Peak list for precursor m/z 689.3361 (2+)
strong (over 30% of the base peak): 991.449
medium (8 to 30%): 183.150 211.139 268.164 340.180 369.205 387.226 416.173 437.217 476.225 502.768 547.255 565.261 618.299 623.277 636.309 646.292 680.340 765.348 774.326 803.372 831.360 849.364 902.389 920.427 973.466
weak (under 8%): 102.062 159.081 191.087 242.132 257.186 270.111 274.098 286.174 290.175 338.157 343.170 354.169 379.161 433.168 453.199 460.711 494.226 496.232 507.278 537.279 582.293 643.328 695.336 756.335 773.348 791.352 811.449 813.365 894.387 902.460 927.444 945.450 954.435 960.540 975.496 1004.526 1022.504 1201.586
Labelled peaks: y3 at 290.175, y4 at 387.226, b4 at 453.199, b10 at 849.364, b11 at 920.427, b12 at 991.449, b14 at 1201.586, y13-H2O at 1004.526, b7-H2O at 646.292, b10-H2O at 831.360, b11-H2O at 902.389, parent-H2O²⁺ at 680.340, int. PLG at 268.164, int. PGPGGA at 437.217
ID: EPEPGPGGAGAAPLGT [90%]
Mods: none | Chemical formula: C59H92N16O22 | Theoretical neutral mass: 1376.6572 Da | Precursor error: +0.3 ppm | Share of listed intensity explained: 41% | Bond coverage: 6 of 15 | Source protein: Alpha/beta hydrolase domain-containing protein 17A (ABHD17A, Q96GS6) | Precursor neutral mass: 1376.658 Da | Residues the ladder does not order: E1-P4, G5-G10, G15-T16

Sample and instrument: The biological material was derived from Homo sapiens. Conditions of this sample: run type: fraction series; strain: IHW09043; material: HLA-homozygous B lymphoblastoid cells; medium: RPMI with 15% fetal bovine serum and sodium pyruvate; extract: HLA-DQ-bound peptides (SPVL3 antibody affinity eluate); fraction: RP-HPLC fraction 18. Measurement was carried out with no protease digestion. Recorded on TripleTOF 5600.